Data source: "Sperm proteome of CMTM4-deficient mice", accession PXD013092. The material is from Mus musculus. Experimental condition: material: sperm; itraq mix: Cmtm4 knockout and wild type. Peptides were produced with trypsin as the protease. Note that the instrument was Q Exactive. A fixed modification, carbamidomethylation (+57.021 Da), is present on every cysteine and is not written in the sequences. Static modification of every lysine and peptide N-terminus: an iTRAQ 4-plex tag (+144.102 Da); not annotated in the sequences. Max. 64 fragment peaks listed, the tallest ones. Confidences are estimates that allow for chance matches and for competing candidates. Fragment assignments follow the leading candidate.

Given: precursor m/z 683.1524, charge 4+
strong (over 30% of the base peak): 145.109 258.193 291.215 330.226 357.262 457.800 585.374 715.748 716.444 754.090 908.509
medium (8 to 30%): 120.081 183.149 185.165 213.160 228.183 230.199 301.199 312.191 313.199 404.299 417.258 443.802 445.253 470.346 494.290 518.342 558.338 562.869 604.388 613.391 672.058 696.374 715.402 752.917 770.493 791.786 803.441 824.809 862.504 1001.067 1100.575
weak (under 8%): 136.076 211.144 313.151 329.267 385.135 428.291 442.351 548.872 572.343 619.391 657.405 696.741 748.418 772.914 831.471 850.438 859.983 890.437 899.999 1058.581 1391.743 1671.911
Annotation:
y1 +K: 291.215
y2 +I: 404.299
y3 +N: 518.342
y4 +T: 619.391
y5 +P: 716.444
y6 +D: 831.471
y7^2 +R: 494.290
y10 +FQE: 1391.743
y10^2: 696.374
y11^2 +I: 752.917
y12^2 +T: 803.441
y13^2 +I: 859.983
y14^2 +P: 908.509
y15^3 +K: 696.741
y16^3 +G: 715.748
y17^3 +N(deam): 754.090
y18^3 +I: 791.786
y19^3 +V: 824.809
b1 +L: 258.193
b2 +V: 357.262
b3 +I: 470.346
b4 +N(deam): 585.374
b6^2 +GK: 457.800
b8^2 +PI: 562.869
b9^2 +T: 613.391
b15^3: 672.058
y14-17^2: 899.999
b9-18^2: 604.388
a1: 230.199
a2: 329.267
a3: 442.351
int PI-28: 183.149
int VI-28: 185.165
int PI: 211.144
int VI: 213.160
int PIT: 312.191
int PTN: 313.151
int GK: 330.226
int N(deam)GK: 445.253
int IN(deam)GK: 558.338
int PITIF: 572.343
Imm-F: 120.081
whole tag: 145.109
Candidates, best first:
- LVIN(deam)GKPITIFQERDPTNIK (confidence 99%)
Elemental formula: C116[13C]9H209N30[15N]3O34 | Error: -1.7 ppm | Explained intensity: 82% | Bond coverage: 17 of 19 | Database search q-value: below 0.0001 | Measured neutral mass: 2728.580 Da | Residues whose order the peaks leave open: F11-E13